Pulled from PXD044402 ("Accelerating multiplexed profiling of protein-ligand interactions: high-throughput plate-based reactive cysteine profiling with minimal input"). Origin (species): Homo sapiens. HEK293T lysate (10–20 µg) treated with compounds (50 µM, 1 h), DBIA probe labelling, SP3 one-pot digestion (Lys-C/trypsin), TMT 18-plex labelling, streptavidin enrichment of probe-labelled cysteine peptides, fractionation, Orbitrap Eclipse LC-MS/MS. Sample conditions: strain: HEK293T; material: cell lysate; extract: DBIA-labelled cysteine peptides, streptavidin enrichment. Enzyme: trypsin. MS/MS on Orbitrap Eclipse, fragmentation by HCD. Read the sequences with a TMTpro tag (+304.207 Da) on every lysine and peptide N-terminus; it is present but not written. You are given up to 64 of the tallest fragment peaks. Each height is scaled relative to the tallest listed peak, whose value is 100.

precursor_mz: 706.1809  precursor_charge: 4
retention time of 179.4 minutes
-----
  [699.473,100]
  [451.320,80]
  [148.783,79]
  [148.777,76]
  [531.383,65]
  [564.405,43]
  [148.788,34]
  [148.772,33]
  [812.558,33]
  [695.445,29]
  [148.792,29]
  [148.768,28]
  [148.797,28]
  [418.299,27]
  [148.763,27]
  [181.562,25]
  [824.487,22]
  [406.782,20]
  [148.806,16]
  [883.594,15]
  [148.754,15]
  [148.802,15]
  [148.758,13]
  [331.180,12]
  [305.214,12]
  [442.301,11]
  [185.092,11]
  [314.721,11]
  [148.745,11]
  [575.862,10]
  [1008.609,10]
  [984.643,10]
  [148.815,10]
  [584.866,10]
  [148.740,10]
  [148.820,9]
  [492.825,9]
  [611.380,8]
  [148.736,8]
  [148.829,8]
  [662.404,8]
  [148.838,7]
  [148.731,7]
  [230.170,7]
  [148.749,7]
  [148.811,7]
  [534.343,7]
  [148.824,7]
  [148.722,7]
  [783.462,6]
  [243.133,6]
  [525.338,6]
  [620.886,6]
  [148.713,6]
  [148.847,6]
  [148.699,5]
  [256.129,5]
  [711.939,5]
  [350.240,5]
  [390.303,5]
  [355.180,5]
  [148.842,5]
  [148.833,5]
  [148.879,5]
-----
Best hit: IIPAIATTTATVSGLVALEMIK (0.99)
Modifications: only the fixed ones
Molecular formula: C116[13C]14H227N25[15N]4O36S
Calculated mass: 2820.6895 Da
Error: +1.8 ppm
Share of listed intensity explained: 39%
Bond coverage: 11 of 21
Protein: Ubiquitin-like modifier-activating enzyme 6 (UBA6, A0AVT1)
Residues: 890-911
Neutral mass: 2820.694 Da
Stretches of unproven order: P3-A4, T8-V16, A17-L18
Peak labels: 451.320 y(1), 564.405 y(2), 695.445 y(3), 824.487 y(4), 1008.609 y(6), 418.299 b(1), 531.383 b(2), 699.473 b(4), 812.558 b(5), 883.594 b(6), 984.643 b(7), 390.303 a(1), 305.214 cleaved tag